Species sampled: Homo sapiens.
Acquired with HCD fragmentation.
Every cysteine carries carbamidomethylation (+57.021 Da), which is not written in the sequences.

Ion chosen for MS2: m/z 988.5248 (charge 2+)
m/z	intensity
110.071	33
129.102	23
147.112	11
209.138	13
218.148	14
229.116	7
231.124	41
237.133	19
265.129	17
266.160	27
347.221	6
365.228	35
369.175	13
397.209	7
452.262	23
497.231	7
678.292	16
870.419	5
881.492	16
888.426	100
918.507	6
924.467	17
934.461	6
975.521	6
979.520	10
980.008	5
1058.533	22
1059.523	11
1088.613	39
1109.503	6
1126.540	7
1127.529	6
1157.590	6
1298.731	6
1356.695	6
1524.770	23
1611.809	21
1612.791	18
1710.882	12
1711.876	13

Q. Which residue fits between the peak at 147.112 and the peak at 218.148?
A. Gap of 71.036 observed, consistent with residue mass 71.037 for alanine (A).

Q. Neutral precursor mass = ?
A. 1975.035 Da, which is the difference m/z − 1.00728 multiplied by 2.

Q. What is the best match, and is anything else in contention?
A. KHVSPAGAAVGIPLSEDEAK
Match probability: 99%
Other contenders: none in contention

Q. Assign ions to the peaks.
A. 110.071 imm H; 129.102 y1-H2O; 147.112 y1; 209.138 int. HV-CO; 218.148 y2; 237.133 int. HV; 266.160 b2; 347.221 b3-H2O; 365.228 b3; 452.262 b4; 678.292 y6; 870.419 y8-H2O; 888.426 y8; 918.507 b10; 924.467 y19++; 975.521 b11; 979.520 precursor-H2O++; 980.008 precursor-NH3++; 1058.533 y10; 1088.613 b12; 1157.590 y11; 1298.731 b14; 1356.695 y14; 1524.770 y16; 1611.809 y17; 1710.882 y18; 1711.876 y18 iso1

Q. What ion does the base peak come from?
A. m/z 888.426 is y8: the last 8 residues (PLSEDEAK), charge 1+.

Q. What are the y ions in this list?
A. y1, y2, y6, y8, y10, y11, y14, y16, y17, y18 and y19.